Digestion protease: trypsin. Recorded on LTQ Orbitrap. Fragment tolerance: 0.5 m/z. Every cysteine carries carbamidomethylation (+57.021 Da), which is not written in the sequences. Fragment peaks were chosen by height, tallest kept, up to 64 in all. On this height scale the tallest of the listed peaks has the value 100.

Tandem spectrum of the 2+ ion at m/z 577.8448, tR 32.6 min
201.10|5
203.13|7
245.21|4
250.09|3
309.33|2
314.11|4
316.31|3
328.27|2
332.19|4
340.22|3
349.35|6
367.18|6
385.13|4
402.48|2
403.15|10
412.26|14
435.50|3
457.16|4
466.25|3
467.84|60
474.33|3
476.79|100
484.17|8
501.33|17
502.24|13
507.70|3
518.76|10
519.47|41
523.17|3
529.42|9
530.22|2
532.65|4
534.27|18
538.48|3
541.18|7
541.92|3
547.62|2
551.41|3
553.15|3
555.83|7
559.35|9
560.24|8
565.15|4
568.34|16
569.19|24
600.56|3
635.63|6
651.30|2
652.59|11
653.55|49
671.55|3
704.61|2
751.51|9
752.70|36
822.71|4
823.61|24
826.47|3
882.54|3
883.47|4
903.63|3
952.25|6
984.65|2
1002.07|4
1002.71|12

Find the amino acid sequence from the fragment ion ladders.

The precursor sits at m/z 577.8448 with charge 2+, so the neutral mass is 1153.675 Da.

y series, read from the C-terminus, starting from water plus a proton (19.018):
y ion 309.33: +290.31 = a gap that this step does not resolve
y ion 519.47: +210.14 = a gap that could be L/I + P
y ion 653.55: +134.08 = a gap that this step does not resolve
y ion 752.70: +99.15 = V
y ion 823.61: +70.91 = A
Gap between the last y ion and the whole peptide (MH+): 331.07 = a gap that this step does not resolve

Stepping through the b ions from the N-terminus, beginning from a proton (1.007):
b2 203.13: +202.12 = a gap that could be A + M, or D + S, or T + T
b3 332.19: +129.06 = E
b4 403.15: +70.96 = A
b ion 903.63: +500.48 = a gap that this step does not resolve
b ion 1002.71: +99.08 = V
Whole peptide (MH+, less water) minus the last b ion: 133.96 = a gap that this step does not resolve

The complement of y 309.33 lies 57.27 from b 903.63: G

So far the sequence reads <202.12>EAV<134.08><210.14>GV<133.96>, with masses in place of the unread parts.

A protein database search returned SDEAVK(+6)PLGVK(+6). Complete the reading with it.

202.12 Da is SD, whose residues add up to 202.059.
134.08 Da is K(+6), whose residues add up to 134.115.
210.14 Da is PL, whose residues add up to 210.137.
133.96 Da is K(+6), whose residues add up to 134.115.
Its calculated mass is 1153.675 Da, and the precursor gives 1153.675.

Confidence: 0.99
Annotation:
- 476.79: y(9) 2+
- 467.84: y(9)-H2O 2+
- 653.55: y(6)
- 519.47: y(5)
- 752.70: y(7)
- 823.61: y(8)
- 569.19: p-H2O 2+
- 534.27: y(10) 2+
- 412.26: y(8) 2+
- 1002.71: b(10)
- 403.15: b(4)
- 484.17: b(5)-H2O
- 203.13: b(2)
- 332.19: b(3)
- 314.11: b(3)-H2O
- 385.13: b(4)-H2O
- 903.63: b(9)
- 309.33: y(3)
- 984.65: b(10)-H2O